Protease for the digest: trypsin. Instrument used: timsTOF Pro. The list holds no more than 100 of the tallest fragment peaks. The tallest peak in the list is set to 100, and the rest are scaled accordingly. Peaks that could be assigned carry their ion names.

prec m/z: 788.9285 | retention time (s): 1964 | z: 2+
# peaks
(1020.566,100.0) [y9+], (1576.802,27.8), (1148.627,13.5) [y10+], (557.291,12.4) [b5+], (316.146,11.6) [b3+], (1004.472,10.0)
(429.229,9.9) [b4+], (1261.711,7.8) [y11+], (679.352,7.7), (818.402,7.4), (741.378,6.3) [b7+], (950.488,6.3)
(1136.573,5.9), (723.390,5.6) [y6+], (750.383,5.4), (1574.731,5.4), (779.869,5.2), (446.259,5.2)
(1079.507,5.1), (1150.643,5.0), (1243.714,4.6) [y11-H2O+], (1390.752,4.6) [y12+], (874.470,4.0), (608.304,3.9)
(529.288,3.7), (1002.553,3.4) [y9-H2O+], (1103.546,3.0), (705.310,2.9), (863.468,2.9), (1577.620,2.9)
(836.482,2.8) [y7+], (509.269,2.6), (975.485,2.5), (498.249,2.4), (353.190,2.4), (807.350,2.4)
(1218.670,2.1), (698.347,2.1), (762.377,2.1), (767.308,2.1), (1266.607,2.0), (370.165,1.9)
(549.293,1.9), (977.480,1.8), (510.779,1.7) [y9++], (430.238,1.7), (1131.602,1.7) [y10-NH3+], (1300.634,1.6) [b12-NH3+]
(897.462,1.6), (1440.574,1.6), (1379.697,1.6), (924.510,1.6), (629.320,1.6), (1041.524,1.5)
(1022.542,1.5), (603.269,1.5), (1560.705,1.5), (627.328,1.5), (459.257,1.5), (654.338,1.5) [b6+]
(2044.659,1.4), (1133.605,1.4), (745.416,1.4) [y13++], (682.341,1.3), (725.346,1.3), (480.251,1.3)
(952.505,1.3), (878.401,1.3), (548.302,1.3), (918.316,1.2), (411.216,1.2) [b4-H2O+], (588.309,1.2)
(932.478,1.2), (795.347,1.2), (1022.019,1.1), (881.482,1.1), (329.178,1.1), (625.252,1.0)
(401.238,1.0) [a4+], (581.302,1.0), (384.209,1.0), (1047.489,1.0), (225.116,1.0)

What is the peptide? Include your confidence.
1. SVELQPSLTQSFIK, 0.99

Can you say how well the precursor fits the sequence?
The expected m/z is 788.9327, making the error -5.3 ppm.

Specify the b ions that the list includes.
b3, b4, b5, b6 and b7.